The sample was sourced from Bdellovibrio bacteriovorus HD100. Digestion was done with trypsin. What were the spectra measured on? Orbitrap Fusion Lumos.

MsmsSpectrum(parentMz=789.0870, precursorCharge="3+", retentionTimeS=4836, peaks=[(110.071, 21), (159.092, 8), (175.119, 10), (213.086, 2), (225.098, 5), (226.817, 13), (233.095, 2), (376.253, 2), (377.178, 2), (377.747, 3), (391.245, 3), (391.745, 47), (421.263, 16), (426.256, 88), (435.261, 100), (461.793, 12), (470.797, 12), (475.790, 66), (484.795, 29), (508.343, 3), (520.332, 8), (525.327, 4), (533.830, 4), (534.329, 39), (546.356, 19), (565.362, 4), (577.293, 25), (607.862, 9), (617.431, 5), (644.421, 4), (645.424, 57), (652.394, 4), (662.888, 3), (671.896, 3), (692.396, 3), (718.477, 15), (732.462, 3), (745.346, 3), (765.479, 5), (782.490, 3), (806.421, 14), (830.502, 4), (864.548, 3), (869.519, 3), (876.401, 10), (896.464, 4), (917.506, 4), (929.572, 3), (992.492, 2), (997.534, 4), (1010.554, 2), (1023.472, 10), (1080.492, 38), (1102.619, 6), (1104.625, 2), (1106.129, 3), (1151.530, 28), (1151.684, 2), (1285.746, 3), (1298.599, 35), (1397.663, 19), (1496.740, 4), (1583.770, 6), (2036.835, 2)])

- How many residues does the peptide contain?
  20 residues in total.

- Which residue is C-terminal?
  R (arginine).

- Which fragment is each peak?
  {"110.07": "imm. H", "175.12": "y1", "213.09": "int. PD", "225.10": "int. HS", "377.18": "y3", "391.75": "b5++", "426.26": "b6-H2O++", "435.26": "b6++", "475.79": "b7-H2O++", "484.80": "b7++", "525.33": "b8-H2O++", "534.33": "b8++", "546.36": "b3", "577.29": "y5", "607.86": "b9++", "617.43": "a4", "645.42": "b4", "662.89": "b11-H2O++", "671.90": "b11++", "782.49": "b5", "869.52": "b6", "876.40": "y8", "1023.47": "y9", "1080.49": "y10", "1151.53": "y11", "1285.75": "b10", "1298.60": "y12", "1397.66": "y13", "1496.74": "y14", "1583.77": "y15"}

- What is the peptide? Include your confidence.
  [TMTpro]-IGAVHSVVFAGFSPDSISDR (confident)

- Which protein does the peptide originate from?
  Acetyl-coenzyme A synthetase (acsA, Q6MNF1), residues 154 to 173.

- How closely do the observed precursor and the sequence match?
  We calculate m/z 789.0872, so the error is -0.3 ppm.